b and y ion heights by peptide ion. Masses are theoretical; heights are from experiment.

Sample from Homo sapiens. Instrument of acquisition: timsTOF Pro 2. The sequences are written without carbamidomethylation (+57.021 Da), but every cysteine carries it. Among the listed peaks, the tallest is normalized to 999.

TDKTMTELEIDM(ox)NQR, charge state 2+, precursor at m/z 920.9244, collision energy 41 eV
564.256 325 <y4>
792.367 81 <y6>
920.439 471 <b8>
921.409 999 <y7>
1049.482 317 <b9>
1264.584 414 <y10>
1277.593 106 <b11>

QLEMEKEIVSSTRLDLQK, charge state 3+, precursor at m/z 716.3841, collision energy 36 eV
694.891 537 <y12(2+)>
758.938 649 <y13(2+)>
823.460 150 <y14(2+)>
880.448 999 <b15(2+)>
953.501 387 <y16(2+)>
960.547 824 <y8>
1047.579 287 <y9>
1146.648 312 <y10>
1388.774 125 <y12>

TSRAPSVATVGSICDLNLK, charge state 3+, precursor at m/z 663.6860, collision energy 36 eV
374.240 833 <y3>
381.694 597 <y6(2+)>
436.235 971 <b9(2+)>
487.324 319 <y4>
513.278 527 <b5>
514.280 624 <b11(2+)>
600.310 777 <b6>
602.351 333 <y5>
699.378 652 <b7>
762.381 846 <y6>
770.416 333 <b8>
865.431 375 <b17(2+)>
871.463 985 <b9>
875.466 638 <y7>
962.498 139 <y8>
1019.519 999 <y9>
1118.587 638 <y10>